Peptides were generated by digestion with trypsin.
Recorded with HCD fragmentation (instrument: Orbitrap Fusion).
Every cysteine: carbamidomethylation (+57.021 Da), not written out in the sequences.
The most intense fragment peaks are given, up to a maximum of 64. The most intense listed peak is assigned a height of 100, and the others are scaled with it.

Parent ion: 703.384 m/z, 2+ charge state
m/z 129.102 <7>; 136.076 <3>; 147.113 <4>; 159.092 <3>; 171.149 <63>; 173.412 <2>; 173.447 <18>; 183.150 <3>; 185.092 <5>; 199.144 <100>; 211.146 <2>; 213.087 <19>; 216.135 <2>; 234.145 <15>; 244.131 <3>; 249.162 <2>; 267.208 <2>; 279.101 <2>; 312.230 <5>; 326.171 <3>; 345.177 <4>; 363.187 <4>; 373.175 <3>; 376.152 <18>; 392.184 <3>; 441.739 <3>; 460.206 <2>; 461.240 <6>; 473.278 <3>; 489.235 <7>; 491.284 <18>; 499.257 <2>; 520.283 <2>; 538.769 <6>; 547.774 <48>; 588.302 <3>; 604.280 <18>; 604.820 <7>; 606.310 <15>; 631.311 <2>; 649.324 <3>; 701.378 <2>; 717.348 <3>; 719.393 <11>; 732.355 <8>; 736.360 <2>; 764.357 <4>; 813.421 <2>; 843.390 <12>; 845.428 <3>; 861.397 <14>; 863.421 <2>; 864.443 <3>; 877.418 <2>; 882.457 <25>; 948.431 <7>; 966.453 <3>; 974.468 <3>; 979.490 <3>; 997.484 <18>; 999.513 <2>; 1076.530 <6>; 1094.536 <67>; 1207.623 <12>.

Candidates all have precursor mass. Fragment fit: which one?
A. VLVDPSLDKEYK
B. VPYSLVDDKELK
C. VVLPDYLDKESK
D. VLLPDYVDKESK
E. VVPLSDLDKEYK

VVLPDYLDKESK, listed as C. Ion matches (b and y): 7 for A, 1 for B, 14 for C, 6 for D and 4 for E.

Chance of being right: 99%
Peak labels: 129.10 [y(1)-H2O], 136.08 [imm Y], 147.11 [y(1)], 171.15 [a(2)], 183.15 [int LP-CO], 185.09 [int PD-CO], 199.14 [b(2)], 211.15 [int LP], 213.09 [int PD], 216.14 [y(2)-H2O], 234.15 [y(2)], 244.13 [int DK], 279.10 [int DY], 312.23 [b(3)], 326.17 [int LPD], 345.18 [y(3)-H2O], 363.19 [y(3)], 373.18 [int DKE], 376.15 [int PDY], 392.18 [int DYL], 441.74 [y(7)++], 460.21 [int DKES], 473.28 [y(4)-H2O], 489.24 [int LPDY], 491.28 [y(4)], 538.77 [y(9)-H2O++], 547.77 [y(9)++], 588.30 [y(5)-H2O], 606.31 [y(5)], 701.38 [y(6)-H2O], 719.39 [y(6)], 732.36 [int PDYLDK], 864.44 [y(7)-H2O], 882.46 [y(7)], 997.48 [y(8)], 1076.53 [y(9)-H2O], 1094.54 [y(9)], 1207.62 [y(10)]